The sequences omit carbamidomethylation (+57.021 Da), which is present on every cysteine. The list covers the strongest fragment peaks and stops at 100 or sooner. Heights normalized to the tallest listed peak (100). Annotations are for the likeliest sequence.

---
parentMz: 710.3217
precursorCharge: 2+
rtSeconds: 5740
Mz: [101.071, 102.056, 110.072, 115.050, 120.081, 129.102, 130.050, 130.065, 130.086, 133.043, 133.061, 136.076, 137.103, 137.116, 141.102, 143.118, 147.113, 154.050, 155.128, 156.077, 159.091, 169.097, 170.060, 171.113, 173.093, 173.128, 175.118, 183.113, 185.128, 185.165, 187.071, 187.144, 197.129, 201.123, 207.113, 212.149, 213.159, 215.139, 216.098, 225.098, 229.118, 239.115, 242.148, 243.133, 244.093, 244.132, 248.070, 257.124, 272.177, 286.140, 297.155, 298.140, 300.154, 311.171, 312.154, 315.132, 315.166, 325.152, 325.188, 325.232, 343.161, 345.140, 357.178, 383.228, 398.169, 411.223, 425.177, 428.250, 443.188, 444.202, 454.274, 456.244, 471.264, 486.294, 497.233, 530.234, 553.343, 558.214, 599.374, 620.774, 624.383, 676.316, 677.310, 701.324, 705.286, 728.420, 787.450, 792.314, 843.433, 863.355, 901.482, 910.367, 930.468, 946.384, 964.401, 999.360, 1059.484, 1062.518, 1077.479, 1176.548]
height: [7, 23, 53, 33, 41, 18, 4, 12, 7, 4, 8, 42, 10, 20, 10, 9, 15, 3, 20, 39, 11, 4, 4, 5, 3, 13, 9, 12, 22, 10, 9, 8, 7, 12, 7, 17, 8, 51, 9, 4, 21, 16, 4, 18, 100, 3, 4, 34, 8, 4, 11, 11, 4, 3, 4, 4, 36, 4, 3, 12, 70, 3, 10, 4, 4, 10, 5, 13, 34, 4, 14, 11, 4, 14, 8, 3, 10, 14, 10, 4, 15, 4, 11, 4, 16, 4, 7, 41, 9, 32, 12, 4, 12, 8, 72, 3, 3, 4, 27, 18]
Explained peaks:
mz,ion
156.077,y(1) +H
257.124,y(2) +T
443.188,y(4) +GE
558.214,y(5) +D
705.286,y(6) +F
792.314,y(7) +S
863.355,y(8) +A
964.401,y(9) +T
1077.479,y(10) +I
1176.548,y(11) +V
115.050,b(2) +GG
244.093,b(3) +E
343.161,b(4) +V
456.244,b(5) +I
239.115,y(2)-H2O
425.177,y(4)-H2O
946.384,y(9)-H2O
1059.484,y(10)-H2O
530.234,y(10)-H2O^2+
325.152,b(4)-H2O
216.098,a(3)
315.166,a(4)
428.250,a(5)
701.324,parent-H2O^2+
173.093,TA internal
185.165,VI-CO internal
187.071,GE internal
187.144,IT-CO internal
197.129,IT-H2O internal
201.123,EV-CO internal
213.159,VI internal
215.139,IT internal
229.118,EV internal
286.140,GEV internal
102.056,Imm-E
110.072,Imm-H
120.081,Imm-F
Call: GGEVITASFDGETH
Certainty: firm
Modifications: none | Error: -1.8 ppm | Protein match: Sex comb on midleg-like protein 2 (SCML2, Q9UQR0) | Residues: 419-432 | Measured neutral mass: 1418.629 Da | Stretches of unproven order: G11-E12

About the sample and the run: In terms of species, the sample is from Homo sapiens. Experimental condition: material: formalin-fixed paraffin-embedded tumor tissue; clinical group: diffuse large B-cell lymphoma; mixed: patient tumor and super-SILAC cell line standard; extract: tryptic peptides, strong anion exchange fractionation. The experiment used HCD for fragmentation.